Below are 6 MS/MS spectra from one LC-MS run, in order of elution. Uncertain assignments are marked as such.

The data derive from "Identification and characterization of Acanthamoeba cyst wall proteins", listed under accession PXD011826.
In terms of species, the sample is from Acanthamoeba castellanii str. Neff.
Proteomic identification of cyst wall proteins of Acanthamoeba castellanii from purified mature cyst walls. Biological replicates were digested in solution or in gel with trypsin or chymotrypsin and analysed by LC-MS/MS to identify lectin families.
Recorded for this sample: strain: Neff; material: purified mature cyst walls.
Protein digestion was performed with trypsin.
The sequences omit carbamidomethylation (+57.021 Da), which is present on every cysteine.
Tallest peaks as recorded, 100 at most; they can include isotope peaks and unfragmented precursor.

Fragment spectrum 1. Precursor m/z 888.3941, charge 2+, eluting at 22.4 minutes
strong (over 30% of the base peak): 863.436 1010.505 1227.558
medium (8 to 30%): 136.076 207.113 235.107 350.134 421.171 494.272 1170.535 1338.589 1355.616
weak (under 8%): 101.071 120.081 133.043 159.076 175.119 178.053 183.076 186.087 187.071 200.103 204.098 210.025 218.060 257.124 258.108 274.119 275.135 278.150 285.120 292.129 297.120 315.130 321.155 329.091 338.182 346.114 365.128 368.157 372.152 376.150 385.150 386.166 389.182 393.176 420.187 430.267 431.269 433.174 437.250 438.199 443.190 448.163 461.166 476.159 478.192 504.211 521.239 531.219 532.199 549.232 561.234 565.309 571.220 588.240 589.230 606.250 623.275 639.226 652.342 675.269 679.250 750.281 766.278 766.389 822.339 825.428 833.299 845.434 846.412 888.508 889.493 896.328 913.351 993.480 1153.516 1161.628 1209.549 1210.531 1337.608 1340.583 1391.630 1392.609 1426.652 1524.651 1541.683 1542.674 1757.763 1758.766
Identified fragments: y1 +R at 175.119, y2 +Y at 338.182, y3 +V at 437.250, y4 +G at 494.272, y5 +A at 565.309, y6 +S at 652.342, y7 +N at 766.389, y8 +P at 863.436, y9 +F at 1010.505, y10 +C at 1170.535, y11 +G at 1227.558, y12 +Q at 1355.616, y13 +A at 1426.652, y14 +D at 1541.683, b2 +YA at 235.107, b3 +D at 350.134, b4 +A at 421.171, b5 +Q at 549.232, b6 +G at 606.250, b7 +C at 766.278, b8 +F at 913.351, y2-NH3 at 321.155, y8-H2O at 845.434, y8-NH3 at 846.412, y9-NH3 at 993.480, y10-NH3 at 1153.516, y11-H2O at 1209.549, y11-NH3 at 1210.531, y12-H2O at 1337.608, y12-NH3 at 1338.589, y14-NH3 at 1524.651, b5-H2O at 531.219, b5-NH3 at 532.199, b6-H2O at 588.240, b6-NH3 at 589.230, b8-NH3 at 896.328, a2 at 207.113, a4 at 393.176, a5 at 521.239, internal SA at 159.076, internal QG at 186.087, internal AD at 187.071, internal AQ at 200.103, internal GC at 218.060, internal AQG at 257.124, internal ADA at 258.108, internal DAQ at 315.130, internal GCF at 365.128, internal DAQG at 372.152, internal ADAQ at 386.166, imm. Q at 101.071, imm. F at 120.081, imm. C(cam) at 133.043, imm. Y at 136.076, y14 M+1 at 1542.674
Likeliest peptide: YADAQGCFPNSAGVYR 99%

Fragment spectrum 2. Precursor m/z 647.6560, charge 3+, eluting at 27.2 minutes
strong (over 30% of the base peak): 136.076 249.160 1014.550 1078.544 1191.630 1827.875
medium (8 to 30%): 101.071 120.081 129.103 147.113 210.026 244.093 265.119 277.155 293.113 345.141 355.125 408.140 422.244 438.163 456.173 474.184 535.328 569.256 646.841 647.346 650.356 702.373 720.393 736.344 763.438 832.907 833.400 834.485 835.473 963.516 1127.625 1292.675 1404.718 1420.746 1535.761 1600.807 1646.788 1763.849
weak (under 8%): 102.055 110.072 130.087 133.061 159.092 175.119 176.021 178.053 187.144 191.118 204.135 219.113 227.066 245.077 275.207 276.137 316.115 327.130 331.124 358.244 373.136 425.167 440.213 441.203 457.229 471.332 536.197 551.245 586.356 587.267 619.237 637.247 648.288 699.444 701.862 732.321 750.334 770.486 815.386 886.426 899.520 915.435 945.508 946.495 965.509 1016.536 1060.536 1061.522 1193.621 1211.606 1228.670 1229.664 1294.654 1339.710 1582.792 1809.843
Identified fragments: no ion series assigned
Likeliest peptide: none found

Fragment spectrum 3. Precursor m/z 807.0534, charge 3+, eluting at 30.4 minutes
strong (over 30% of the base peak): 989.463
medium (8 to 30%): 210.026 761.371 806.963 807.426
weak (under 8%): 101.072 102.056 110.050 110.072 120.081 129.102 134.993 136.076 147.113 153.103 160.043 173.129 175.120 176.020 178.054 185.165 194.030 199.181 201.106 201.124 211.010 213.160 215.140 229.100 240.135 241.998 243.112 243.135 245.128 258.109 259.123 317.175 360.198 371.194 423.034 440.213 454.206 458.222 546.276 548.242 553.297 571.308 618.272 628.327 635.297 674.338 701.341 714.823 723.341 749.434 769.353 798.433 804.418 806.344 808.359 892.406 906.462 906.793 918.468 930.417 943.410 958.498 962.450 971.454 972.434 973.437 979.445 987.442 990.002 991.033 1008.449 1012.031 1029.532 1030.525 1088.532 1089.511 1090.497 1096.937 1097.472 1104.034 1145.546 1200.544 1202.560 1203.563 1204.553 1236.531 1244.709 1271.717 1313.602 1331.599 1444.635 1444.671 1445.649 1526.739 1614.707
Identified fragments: y1 +R at 175.120, y3 +NA at 360.198, y4 +W at 546.276, y5 +Q at 674.338, y6 +S at 761.371, y7 +M at 892.406, y8 +P at 989.463, y9 +V at 1088.532, y10 +G at 1145.546, y11 +G at 1202.560, y14 +N(deam)GA at 1445.649, y14++ at 723.341, b2 +IE at 243.135, b3 +Q at 371.194, b4 +S at 458.222, b5 +L at 571.308, b6 +G at 628.327, y8-H2O at 971.454, y8-NH3 at 972.434, y13-NH3 at 1313.602, y14-NH3++ at 714.823, y15-NH3 at 1614.707, b4-H2O at 440.213, b5-H2O at 553.297, a2 at 215.140, internal SL-CO at 173.129, internal PM-CO at 201.106, internal SL at 201.124, internal PM at 229.100, internal EQ at 258.109, imm. Q at 101.072, imm. E at 102.056, y8-NH3 M+1 at 973.437, y11 M+1 at 1203.563
Likeliest peptide: IEQSLGSAWN(deam)GAGGVPMSQWNAR picked at isotope +2 50%; or IEQSLGSAWNGAGGVPMSQWNAR picked at isotope +3 40%

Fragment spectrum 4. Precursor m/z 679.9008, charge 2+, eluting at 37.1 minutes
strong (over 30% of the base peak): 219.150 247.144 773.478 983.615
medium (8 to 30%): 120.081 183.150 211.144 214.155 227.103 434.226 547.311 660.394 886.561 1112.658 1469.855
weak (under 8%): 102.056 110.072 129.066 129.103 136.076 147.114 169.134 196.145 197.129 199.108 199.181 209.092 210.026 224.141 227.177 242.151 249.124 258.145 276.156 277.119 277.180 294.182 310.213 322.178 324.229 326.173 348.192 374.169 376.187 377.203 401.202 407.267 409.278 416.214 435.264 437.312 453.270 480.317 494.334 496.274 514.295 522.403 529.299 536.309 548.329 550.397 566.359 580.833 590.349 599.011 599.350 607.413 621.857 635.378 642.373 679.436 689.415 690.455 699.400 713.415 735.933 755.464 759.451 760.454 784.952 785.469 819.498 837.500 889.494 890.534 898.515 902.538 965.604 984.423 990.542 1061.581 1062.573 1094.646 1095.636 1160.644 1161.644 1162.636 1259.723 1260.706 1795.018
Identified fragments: no ion series assigned
Likeliest peptide: unknown

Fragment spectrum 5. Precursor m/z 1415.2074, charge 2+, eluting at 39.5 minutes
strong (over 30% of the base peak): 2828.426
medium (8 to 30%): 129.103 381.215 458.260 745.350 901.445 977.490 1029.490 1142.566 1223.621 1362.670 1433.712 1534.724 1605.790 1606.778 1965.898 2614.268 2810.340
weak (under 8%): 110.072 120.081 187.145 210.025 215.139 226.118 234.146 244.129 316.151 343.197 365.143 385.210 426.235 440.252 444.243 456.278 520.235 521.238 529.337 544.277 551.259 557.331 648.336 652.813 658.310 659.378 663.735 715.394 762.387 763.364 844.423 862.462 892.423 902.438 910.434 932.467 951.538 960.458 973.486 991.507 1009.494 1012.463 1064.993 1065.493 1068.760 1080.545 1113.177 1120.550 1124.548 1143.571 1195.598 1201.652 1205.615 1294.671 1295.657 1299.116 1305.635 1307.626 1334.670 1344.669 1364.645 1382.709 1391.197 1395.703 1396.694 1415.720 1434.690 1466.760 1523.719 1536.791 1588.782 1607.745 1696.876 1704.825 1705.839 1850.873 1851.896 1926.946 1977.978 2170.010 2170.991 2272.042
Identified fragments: y2 +SK at 234.146, y3 +F at 381.215, y4 +Y at 544.277, y5 +N at 658.310, y6 +S at 745.350, y7 +V at 844.423, y8 +G at 901.445, y9 +Q at 1029.490, y10 +L at 1142.566, y11 +Y at 1305.635, y12 +G at 1362.670, y13 +A at 1433.712, y14 +T at 1534.724, y15 +A at 1605.790, y16 +V at 1704.825, y17 +F at 1851.896, y21 at 2272.042, y24 +KDV at 2614.268, y24++ at 1307.626, b2 +TI at 215.139, b4 +KD at 458.260, b5 +V at 557.331, b7 +TG at 715.394, b8 +F at 862.462, b9 +D at 977.490, b10 +F at 1124.548, b11 +V at 1223.621, b12 +A at 1294.671, b13 +T at 1395.703, b14 +A at 1466.760, b15++ +G at 762.387, y1-H2O at 129.103, y9-NH3 at 1012.463, y12-H2O at 1344.669, y15-NH3 at 1588.782, y24-NH3++ at 1299.116, b4-H2O at 440.252, b9-NH3 at 960.458, b11-H2O at 1205.615, a2 at 187.145, internal KD at 244.129, internal DVT at 316.151, internal KDV at 343.197, internal SNY at 365.143, internal KDVT at 444.243, internal IKDV at 456.278, imm. F at 120.081, y10 M+1 at 1143.571, b13 M+1 at 1396.694, y16 M+1 at 1705.839
Likeliest peptide: TIKDVTGFDFVATAGYLQGVSNYFSK picked at isotope +1 99%

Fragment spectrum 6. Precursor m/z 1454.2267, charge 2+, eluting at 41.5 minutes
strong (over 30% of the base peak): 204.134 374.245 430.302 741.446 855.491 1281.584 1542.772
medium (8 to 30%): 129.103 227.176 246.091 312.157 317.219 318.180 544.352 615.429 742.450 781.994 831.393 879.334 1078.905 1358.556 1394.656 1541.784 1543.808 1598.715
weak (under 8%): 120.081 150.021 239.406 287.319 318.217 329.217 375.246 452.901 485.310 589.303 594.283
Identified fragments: y2 +GK at 204.134, y3 +L at 317.219, y4 +L at 430.302, y7 +PDV at 741.446, y8 +N at 855.491, y14 at 1542.772, b2 +LL at 227.176, b3 +F at 374.245, b5 +LG at 544.352, y1-H2O at 129.103, internal PDV at 312.157, internal FLG at 318.180, imm. F at 120.081, b3 M+1 at 375.246, y7 M+1 at 742.450
Likeliest peptide: LLFLGVGDGGSSFDPFEN(deam)AQNPDVLLGK 60%; or LLFLGVGDGGSSFDPFENAQ(deam)NPDVLLGK 25%